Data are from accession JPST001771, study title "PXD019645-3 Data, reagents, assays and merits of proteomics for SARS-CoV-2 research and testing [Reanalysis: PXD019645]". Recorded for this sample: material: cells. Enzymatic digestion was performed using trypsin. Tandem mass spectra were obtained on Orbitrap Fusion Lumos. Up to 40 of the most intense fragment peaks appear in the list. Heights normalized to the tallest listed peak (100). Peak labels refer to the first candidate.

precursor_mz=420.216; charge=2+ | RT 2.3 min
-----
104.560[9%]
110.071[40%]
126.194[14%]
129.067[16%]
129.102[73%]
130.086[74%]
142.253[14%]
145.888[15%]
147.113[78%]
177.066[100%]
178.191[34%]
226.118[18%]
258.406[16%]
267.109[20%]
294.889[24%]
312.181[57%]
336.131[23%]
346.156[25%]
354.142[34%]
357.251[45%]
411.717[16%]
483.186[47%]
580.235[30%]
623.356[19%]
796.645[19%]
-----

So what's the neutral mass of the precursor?
838.417 Da [(m/z − 1.00728) × 2].

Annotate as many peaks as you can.
110.071 imm(H); 129.102 y1-H2O; 130.086 y1-NH3; 147.113 y1; 267.109 internal-HE; 312.181 y5^2+; 336.131 b3-H2O; 354.142 b3; 357.251 y3; 483.186 b4; 580.235 b5; 623.356 y5

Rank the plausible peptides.
TDHEPLK
Confidence: 95%
Next best: n/a

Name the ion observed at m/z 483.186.
That's b4 at m/z 483.186, in other words the first 4 residues (TDHE), charge 1+.

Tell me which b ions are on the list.
b3, b4 and b5.

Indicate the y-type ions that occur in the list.
y1, y3 and y5.

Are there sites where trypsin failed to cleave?
Zero missed sites.